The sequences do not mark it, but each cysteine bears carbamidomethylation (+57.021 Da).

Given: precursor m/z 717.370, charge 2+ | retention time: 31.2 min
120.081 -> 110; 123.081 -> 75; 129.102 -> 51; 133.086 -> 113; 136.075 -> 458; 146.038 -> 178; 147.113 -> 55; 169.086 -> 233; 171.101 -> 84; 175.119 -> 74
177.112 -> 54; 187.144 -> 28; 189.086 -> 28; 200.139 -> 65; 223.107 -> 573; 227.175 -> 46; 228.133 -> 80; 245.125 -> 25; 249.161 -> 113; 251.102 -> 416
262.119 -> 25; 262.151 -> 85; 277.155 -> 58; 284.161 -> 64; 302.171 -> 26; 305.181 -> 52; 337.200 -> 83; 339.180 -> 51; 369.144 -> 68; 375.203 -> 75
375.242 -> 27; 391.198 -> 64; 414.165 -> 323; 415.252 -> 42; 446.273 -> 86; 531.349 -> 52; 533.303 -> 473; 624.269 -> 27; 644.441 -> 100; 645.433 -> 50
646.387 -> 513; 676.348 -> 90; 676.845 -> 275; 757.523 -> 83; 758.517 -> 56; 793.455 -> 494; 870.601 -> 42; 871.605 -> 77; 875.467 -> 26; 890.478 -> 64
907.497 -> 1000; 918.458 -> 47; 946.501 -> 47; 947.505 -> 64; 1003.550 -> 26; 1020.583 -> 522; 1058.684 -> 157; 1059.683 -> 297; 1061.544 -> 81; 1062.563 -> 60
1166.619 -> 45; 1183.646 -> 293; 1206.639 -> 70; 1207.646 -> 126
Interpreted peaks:
  175.119 y1
  262.151 y2
  446.273 y4
  533.303 y5
  646.387 y6
  793.455 y7
  907.497 y8
  1020.583 y9
  1183.646 y10
  251.102 b2
  414.165 b3
  245.125 y2-NH3
  890.478 y8-NH3
  1003.550 y9-NH3
  1166.619 y10-NH3
  624.269 b5-NH3
  223.107 a2
  200.139 internal-LN-CO
  228.133 internal-LN
  249.161 internal-YL-CO
  262.119 internal-NF
  277.155 internal-YL
  375.203 internal-LNF
  391.198 internal-YLN
  120.081 F immonium
  136.075 Y immonium
Shortlist:
#1 SYYLNFISAISR (0.90)
PTMs: none | Molecular formula: C67H100N16O19 | Calculated mass: 1432.7351 Da | Matched intensity: 66% | Organism: Homo sapiens

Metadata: Sample: Homo sapiens. Sample conditions: run type: fraction series; strain: HEK293; material: cells; fraction: 18. MS2 fragmentation method: HCD.